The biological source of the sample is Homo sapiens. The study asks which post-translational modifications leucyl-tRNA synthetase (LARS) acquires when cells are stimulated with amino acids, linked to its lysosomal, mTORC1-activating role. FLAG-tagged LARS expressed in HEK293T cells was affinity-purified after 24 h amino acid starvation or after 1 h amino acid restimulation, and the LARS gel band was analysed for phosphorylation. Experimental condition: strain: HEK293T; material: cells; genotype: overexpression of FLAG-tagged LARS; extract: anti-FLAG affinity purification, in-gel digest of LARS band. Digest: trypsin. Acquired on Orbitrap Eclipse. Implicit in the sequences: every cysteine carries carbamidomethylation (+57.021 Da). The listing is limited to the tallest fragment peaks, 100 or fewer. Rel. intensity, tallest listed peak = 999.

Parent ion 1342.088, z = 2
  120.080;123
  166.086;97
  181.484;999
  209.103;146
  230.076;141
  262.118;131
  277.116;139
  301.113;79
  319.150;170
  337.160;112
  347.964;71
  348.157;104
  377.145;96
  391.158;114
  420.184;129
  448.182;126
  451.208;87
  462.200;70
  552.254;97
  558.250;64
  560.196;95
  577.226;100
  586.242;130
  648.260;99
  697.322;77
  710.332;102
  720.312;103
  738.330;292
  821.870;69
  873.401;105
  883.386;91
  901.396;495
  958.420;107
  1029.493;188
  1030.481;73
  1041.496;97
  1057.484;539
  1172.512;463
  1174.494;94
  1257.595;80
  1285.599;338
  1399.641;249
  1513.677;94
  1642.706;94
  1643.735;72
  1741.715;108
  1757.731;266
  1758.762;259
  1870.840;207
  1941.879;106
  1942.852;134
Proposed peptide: HAQGGTWYGVDINNEDIADNFEAF - 0.99
Modified residues: none; Calculated monoisotopic mass: 2682.1623 Da; Intensity explained: 69%; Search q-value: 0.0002; Neutral mass: 2682.161 Da; Order taken from the database: H1-A2, D19-A23
Peak identities: imm(F) = 120.080, y1 = 166.086, b2 = 209.103, DN internal = 230.076, NF internal = 262.118, FE internal = 277.116, ADN internal = 301.113, b3-H2O = 319.150, b3 = 337.160, y3-H2O = 348.157, DNF internal = 377.145, NFE internal = 391.158, ADNF internal = 448.182, b5 = 451.208, NFEA internal = 462.200, b6 = 552.254, a7 = 710.332, b7-H2O = 720.312, b7 = 738.330, b15++ = 821.870, a8 = 873.401, b8-H2O = 883.386, b8 = 901.396, b9 = 958.420, a10 = 1029.493, b10 = 1057.484, b11 = 1172.512, a12 = 1257.595, b12 = 1285.599, b13 = 1399.641, b14 = 1513.677, b15 = 1642.706, b16 = 1757.731, b17 = 1870.840, b18 = 1941.879